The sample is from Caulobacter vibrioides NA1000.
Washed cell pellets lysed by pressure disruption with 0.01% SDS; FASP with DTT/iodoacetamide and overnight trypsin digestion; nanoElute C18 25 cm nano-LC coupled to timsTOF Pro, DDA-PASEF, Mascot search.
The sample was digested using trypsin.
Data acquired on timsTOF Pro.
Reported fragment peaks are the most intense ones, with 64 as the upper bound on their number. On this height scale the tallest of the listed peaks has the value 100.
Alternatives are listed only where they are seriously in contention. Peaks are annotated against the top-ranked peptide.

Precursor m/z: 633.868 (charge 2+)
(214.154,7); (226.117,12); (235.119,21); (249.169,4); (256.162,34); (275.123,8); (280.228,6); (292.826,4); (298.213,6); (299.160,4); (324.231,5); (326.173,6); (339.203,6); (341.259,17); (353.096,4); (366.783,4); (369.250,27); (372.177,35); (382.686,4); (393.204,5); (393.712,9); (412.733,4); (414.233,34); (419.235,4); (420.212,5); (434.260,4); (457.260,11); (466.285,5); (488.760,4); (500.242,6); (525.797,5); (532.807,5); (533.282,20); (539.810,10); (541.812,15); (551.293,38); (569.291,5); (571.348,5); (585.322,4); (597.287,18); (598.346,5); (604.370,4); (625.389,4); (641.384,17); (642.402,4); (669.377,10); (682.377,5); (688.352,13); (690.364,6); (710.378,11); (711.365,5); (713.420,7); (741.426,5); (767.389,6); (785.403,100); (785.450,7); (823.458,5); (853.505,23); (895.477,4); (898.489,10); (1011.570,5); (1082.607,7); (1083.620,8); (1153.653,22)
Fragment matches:
| m/z | ion |
|---|---|
| 414.233 | y4+ |
| 551.293 | y5+ |
| 688.352 | y6+ |
| 785.403 | y7+ |
| 393.204 | y7++ |
| 898.489 | y8+ |
| 1011.570 | y9+ |
| 1082.607 | y10+ |
| 541.812 | y10++ |
| 1153.653 | y11+ |
| 256.162 | b3+ |
| 369.250 | b4+ |
| 853.505 | b8+ |
| 539.810 | b10++ |
| 226.117 | internal PQ |
| 235.119 | internal PH |
| 275.123 | internal HH |
| 298.213 | internal ALL |
| 339.203 | internal PQI |
| 372.177 | internal PHH |
| 597.287 | internal PHHPQ |
| 1083.620 | y10+ M+1 |
Leading candidate: IAALLPHHPQIG
ID confidence: 99%
Other contenders: nothing close
Mods: none
Formula: C59H95N17O14
Calculated mass: 1265.7244 Da
Explained intensity: 63%
Bond coverage: 9 of 11
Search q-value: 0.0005
Protein: DNA-directed RNA polymerase subunit beta' (rpoC, Q9AAU1)
Position in protein: 577-588
Taxon: Caulobacter vibrioides
Measured neutral mass: 1265.721 Da
Termini: one end was not made by the enzyme
Order taken from the database: P9-Q10, I11-G12